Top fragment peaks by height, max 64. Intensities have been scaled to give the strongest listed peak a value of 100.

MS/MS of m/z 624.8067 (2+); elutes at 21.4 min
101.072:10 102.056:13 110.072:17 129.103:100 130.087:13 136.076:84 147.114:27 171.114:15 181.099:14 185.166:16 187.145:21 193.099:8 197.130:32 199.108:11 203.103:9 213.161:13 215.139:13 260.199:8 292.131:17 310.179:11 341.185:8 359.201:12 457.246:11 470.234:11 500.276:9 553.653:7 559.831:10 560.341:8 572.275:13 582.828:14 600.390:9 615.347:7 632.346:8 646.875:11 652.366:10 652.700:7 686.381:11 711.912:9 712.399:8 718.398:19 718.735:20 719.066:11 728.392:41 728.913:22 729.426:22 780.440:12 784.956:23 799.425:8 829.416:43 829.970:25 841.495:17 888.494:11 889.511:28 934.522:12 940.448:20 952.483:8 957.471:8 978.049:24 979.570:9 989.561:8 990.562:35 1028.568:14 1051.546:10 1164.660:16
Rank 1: AGYQTGVDFYK
Match probability: 90%
Runners-up: none close
Modified residues: none
Monoisotopic mass: 1247.5823 Da
Bond coverage: 6 of 10
Residues the ladder does not order: A1-Y3, T5-V7
Peak assignments: y1 (147.114); y2 (310.179); y3 (457.246); y4 (572.275); y7 (829.416); y8 (957.471); b3 (292.131); y1-H2O (129.103); y1-NH3 (130.087); y8-NH3 (940.448); y8-H2O^2+ (470.234); a2 (101.072); imm(Y) (136.076)
Probable second peptide in the scan: LTEPTSGEIIYKGQHLEKLSPR (4+, m/z 624.85): b2 (215.139); y5 (600.390); y6 (729.426); y8 (979.570); y10 (1164.660)

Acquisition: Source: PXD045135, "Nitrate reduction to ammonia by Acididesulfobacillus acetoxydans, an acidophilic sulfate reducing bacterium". Biological source: Acididesulfobacillus acetoxydans. The sample: strain: DSM 29876; material: cells; medium: anoxic basal medium with glycerol and yeast extract; time: mid-exponential phase; treatment: nitrate as electron acceptor (20 mM nitrate). Digestion of the proteins employed trypsin. Tandem mass spectra were obtained on Orbitrap Exploris 480 by means of HCD fragmentation.